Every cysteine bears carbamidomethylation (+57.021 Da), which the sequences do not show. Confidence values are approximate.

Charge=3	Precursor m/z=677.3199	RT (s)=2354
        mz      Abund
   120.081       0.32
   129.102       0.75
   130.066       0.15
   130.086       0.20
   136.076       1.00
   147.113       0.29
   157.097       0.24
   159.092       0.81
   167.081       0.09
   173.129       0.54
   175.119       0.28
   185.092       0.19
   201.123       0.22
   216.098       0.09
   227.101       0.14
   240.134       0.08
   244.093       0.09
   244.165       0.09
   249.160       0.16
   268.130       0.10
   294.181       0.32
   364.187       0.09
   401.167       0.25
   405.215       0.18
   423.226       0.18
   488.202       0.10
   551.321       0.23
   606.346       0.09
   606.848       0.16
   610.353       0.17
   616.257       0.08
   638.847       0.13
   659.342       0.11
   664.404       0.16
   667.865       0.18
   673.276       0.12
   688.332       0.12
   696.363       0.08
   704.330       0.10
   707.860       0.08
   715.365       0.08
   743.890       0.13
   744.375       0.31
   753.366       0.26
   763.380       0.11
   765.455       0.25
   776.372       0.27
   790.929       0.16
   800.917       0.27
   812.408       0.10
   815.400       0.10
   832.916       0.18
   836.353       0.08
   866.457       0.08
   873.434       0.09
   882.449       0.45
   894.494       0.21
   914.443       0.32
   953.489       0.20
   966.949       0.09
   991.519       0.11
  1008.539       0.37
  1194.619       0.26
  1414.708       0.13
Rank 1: PSTDSQGYWNETLKEFK
Confidence in the match: 99%
Modifications: none; Elemental formula: C91H132N22O31; Error: -2.5 ppm; Intensity explained: 59%; Bonds covered: 15 of 16; Neutral mass: 2028.938 Da; Order not shown by the fragments: T3-D4
Labelled peaks: 147.113 is y1 | 294.181 is y2 | 423.226 is y3 | 551.321 is y4 | 664.404 is y5 | 765.455 is y6 | 894.494 is y7 | 1008.539 is y8 | 1194.619 is y9 | 1414.708 is y11 | 707.860 is y11 2+ | 815.400 is y13 2+ | 966.949 is y16 2+ | 185.092 is b2 | 401.167 is b4 | 488.202 is b5 | 616.257 is b6 | 673.276 is b7 | 836.353 is b8 | 129.102 is y1-H2O | 130.086 is y1-NH3 | 405.215 is y3-H2O | 991.519 is y8-NH3 | 763.380 is y12-NH3 2+ | 914.443 is y15-H2O 2+ | 167.081 is b2-H2O | 268.130 is b3-H2O | 157.097 is a2 | 216.098 is internal-SQ | 244.093 is internal-NE | 120.081 is imm. F | 136.076 is imm. Y | 159.092 is imm. W

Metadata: The sample: run type: standard. The data were collected using HCD fragmentation. Origin: chemical peptide synthesis.